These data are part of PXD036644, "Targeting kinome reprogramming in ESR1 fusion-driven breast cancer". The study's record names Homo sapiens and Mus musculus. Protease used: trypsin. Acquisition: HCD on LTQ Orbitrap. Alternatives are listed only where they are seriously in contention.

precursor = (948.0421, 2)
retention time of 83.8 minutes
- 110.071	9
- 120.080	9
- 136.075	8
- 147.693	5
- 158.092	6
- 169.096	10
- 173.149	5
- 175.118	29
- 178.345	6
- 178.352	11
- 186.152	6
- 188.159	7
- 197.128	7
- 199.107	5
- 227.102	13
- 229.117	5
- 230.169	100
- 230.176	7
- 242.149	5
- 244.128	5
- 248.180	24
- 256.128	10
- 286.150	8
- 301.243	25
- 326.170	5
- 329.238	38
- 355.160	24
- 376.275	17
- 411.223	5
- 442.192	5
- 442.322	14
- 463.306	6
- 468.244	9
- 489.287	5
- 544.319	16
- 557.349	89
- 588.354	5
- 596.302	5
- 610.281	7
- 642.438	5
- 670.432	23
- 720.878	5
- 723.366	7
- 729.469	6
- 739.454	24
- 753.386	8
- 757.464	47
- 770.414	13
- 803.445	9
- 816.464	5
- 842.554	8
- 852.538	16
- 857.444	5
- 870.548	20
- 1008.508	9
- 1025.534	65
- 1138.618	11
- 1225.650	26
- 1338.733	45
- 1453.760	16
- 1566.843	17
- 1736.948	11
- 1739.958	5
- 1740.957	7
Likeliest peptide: [TMT6plex]-VLDISIPASPEQIQR
Estimated probability: 99%
PTMs: a TMT 6/10/11-plex tag on the N-terminus; Elemental formula: C81[13C]4H144N21[15N]O26; Precursor error: -1.6 ppm; Explained intensity: 80%; Measured neutral mass: 1894.070 Da
Matched peaks: 158.092 (y1-NH3) | 169.096 (int. PA) | 175.118 (y1) | 199.107 (int. PE-CO) | 227.102 (int. PE) | 229.117 (int. LD) | 230.169 (tag ion) | 242.149 (int. QI) | 256.128 (int. PAS) | 286.150 (y2-NH3) | 301.243 (a1) | 329.238 (b1) | 355.160 (int. PEQ) | 442.192 (int. SPEQ) | 442.322 (b2) | 468.244 (int. PEQI) | 544.319 (y4) | 557.349 (b3) | 596.302 (int. PEQIQ) | 610.281 (int. PASPEQ) | 642.438 (a4) | 670.432 (b4) | 729.469 (a5) | 739.454 (b5-H2O) | 753.386 (y6-NH3) | 757.464 (b5) | 770.414 (y6) | 842.554 (a6) | 852.538 (b6-H2O) | 857.444 (y7) | 870.548 (b6) | 1008.508 (y9-NH3) | 1025.534 (y9) | 1138.618 (y10) | 1225.650 (y11) | 1338.733 (y12) | 1453.760 (y13) | 1566.843 (y14)